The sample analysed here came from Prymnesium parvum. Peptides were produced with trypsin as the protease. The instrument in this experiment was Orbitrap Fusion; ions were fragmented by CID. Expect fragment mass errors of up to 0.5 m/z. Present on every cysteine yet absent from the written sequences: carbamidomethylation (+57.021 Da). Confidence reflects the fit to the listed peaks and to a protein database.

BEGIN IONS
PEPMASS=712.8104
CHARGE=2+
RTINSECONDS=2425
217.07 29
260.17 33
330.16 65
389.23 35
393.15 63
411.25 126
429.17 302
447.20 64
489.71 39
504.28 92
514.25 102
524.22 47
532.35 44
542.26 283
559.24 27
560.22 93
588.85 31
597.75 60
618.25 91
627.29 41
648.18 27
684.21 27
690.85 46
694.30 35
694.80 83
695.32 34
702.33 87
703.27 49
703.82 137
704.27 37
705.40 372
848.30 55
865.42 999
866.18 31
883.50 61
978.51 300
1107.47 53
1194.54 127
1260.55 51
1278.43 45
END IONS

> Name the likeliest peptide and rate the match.
ETSEICSNDELK
Reliability: 0.99
Also possible: nothing close

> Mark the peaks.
[(865.42, "y7"), (705.40, "y6"), (429.17, "b4-H2O"), (978.51, "y8"), (542.26, "b5-H2O"), (703.82, "precursor-H2O 2+"), (1194.54, "y10"), (560.22, "b5"), (504.28, "y4"), (618.25, "y5"), (702.33, "b6-H2O"), (447.20, "b4"), (597.75, "y10 2+"), (848.30, "y7-NH3"), (1107.47, "y9"), (1260.55, "b11-H2O"), (703.27, "b6-H2O iso1"), (1278.43, "b11"), (532.35, "a5"), (489.71, "y8 2+"), (389.23, "y3"), (260.17, "y2"), (588.85, "y10-H2O 2+")]